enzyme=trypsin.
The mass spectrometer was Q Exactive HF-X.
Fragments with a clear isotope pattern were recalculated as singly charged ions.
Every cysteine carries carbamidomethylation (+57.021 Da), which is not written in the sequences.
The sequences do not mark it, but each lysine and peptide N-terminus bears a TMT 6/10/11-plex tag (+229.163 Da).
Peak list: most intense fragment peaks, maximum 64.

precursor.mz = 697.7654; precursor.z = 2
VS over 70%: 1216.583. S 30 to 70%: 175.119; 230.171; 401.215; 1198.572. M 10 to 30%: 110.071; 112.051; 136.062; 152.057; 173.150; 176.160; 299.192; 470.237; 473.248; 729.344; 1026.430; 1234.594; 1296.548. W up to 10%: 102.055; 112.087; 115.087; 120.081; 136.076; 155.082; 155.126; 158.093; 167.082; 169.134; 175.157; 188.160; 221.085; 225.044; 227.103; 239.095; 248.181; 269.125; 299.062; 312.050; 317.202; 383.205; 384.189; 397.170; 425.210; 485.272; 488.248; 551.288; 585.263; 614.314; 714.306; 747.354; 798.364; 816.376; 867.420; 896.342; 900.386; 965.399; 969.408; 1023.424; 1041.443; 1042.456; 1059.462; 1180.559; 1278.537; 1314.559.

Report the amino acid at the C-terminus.
Arginine (R)

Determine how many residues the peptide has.
8 residues.

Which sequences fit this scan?
S(+79.97)WEDS(+79.97)PER
Estimated probability: 0.99
Could also be: none

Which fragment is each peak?
| m/z | ion |
|---|---|
| 175.12 | y1 |
| 401.22 | y3 |
| 397.17 | b1 |
| 158.09 | y1-17 |
| 383.21 | y3-18 |
| 384.19 | y3-17 |
| 470.24 | y4-98 |
| 585.26 | y5-98 |
| 714.31 | y6-98 |
| 900.39 | y7-98 |
| 485.27 | b2-98 |
| 614.31 | b3-98 |
| 729.34 | b4-98 |
| 896.34 | b5-98 |
| 102.06 | immonium E |
| 112.09 | immonium R-17 |
| 230.17 | tag ion |

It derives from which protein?
Tight junction protein 2 (TJP2, Q9UDY2), residues 170 to 177.